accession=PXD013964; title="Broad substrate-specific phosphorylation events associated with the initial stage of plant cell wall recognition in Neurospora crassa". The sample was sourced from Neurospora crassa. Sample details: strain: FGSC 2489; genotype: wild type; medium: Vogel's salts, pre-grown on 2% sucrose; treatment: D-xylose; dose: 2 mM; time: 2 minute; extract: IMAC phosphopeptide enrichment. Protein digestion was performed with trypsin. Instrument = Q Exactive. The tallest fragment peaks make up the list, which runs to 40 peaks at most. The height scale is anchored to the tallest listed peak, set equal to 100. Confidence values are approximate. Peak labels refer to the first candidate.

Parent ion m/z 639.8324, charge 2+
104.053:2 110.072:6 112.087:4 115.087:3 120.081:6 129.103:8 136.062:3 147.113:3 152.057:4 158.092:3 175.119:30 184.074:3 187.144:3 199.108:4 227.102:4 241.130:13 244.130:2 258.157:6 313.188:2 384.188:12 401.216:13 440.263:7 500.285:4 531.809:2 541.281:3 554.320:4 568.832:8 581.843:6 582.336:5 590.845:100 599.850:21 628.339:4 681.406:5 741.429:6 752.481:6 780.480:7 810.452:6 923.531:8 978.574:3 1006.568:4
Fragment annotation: 175.119 -> y1 +R, 401.216 -> y3 +PE, 500.285 -> y4 +V, 628.339 -> y5 +Q, 741.429 -> y6 +L, 258.157 -> b2 +TR, 158.092 -> y1-NH3, 384.188 -> y3-NH3, 810.452 -> y7-H3PO4, 923.531 -> y8-H3PO4, 241.130 -> b2-NH3, 440.263 -> b4-H3PO4, 681.406 -> b6-H3PO4, 780.480 -> b7-H3PO4, 1006.568 -> b9-H3PO4, 590.845 -> precursor-H3PO4 2+, 199.108 -> int(PE-CO), 227.102 -> int(PE), 112.087 -> imm R-NH3
Assignment: TRLS(+79.97)LQVPER
Confidence: confident, 99%
Elemental formula: C51H92N17O19P; Intensity explained: 70%; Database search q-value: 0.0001; From protein: Ars binding protein 2 (NCU03555, Q1K4W4); Order not shown by the fragments: T1-R2, L3-S4, P8-E9